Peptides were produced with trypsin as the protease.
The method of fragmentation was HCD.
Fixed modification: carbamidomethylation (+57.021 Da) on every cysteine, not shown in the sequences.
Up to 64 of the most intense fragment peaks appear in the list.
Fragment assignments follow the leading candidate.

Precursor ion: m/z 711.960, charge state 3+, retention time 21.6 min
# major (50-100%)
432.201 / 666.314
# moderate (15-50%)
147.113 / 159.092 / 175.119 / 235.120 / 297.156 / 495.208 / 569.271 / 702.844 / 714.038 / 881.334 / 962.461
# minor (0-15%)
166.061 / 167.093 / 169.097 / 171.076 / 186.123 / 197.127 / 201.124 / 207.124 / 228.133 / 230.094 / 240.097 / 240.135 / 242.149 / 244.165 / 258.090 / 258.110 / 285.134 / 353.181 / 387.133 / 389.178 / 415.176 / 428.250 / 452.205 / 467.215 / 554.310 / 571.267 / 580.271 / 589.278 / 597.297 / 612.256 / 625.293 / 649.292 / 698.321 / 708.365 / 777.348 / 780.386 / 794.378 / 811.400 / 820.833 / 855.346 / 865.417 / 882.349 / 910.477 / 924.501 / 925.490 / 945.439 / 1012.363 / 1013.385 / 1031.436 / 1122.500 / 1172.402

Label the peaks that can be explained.
- y1 +R, 175.119
- y3 +PC, 432.201
- y4 +H, 569.271
- y4^2+, 285.134
- y5 +P, 666.314
- y6 +Q, 794.378
- y7 +A, 865.417
- y8 +P, 962.461
- y9 +C, 1122.500
- b4, 495.208
- b7 +PCE, 881.334
- b8 +M, 1012.363
- b9 +C, 1172.402
- y3-NH3, 415.176
- y5-NH3, 649.292
- y6-NH3, 777.348
- y6-NH3^2+, 389.178
- y8-NH3, 945.439
- a4, 467.215
- int. PA, 169.097
- int. HP-CO, 207.124
- int. PC-CO, 230.094
- int. HP, 235.120
- int. PC, 258.090
- int. PAQ, 297.156
- int. PCE, 387.133
- W immonium, 159.092

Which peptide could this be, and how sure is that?
[Carbamyl]-AWGHPCEMCPAQPHPCR
Match confidence: 99%

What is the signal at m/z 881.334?
The peak at m/z 881.334 comes from b7, that is, the first 7 residues (AWGHPCE), charge 1+.